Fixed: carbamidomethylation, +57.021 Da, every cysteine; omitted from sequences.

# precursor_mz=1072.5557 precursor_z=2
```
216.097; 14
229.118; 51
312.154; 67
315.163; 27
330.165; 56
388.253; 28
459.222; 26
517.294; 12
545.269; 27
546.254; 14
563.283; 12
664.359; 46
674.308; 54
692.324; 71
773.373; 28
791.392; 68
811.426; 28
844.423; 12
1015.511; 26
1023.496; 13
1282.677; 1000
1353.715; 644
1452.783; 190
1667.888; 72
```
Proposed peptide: VETFSQVAPLGGFFFEGALK
Estimated probability: 0.99
Also possible: none close
PTMs: none
Calculated monoisotopic mass: 2143.0990 Da
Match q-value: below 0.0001
Protein: Glutamate--tRNA ligase (gltX, Q88LF6)
Protein positions: 359-378
Precursor neutral mass: 2143.097 Da
Ions assigned: int(SQ) at 216.097; b2 at 229.118; b3-H2O at 312.154; int(SQV) at 315.163; b3 at 330.165; y4 at 388.253; b4-H2O at 459.222; y5 at 517.294; b5-H2O at 546.254; y6 at 664.359; b6-H2O at 674.308; b6 at 692.324; b7-H2O at 773.373; b7 at 791.392; y7 at 811.426; b8-H2O at 844.423; y9 at 1015.511; y12 at 1282.677; y13 at 1353.715; y14 at 1452.783; y16 at 1667.888

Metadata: The sample was obtained from Pseudomonas putida KT2440. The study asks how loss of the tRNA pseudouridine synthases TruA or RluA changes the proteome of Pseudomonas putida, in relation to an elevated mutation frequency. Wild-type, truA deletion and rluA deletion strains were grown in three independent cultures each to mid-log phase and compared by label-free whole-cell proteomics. Conditions of this sample: strain: PaW85 (KT2440 isogenic); material: whole cells; genotype: rluA deletion; medium: M9 glucose + casamino acids; time: mid-log phase. Peptides were generated by digestion with trypsin. MS/MS acquired on LTQ Orbitrap XL.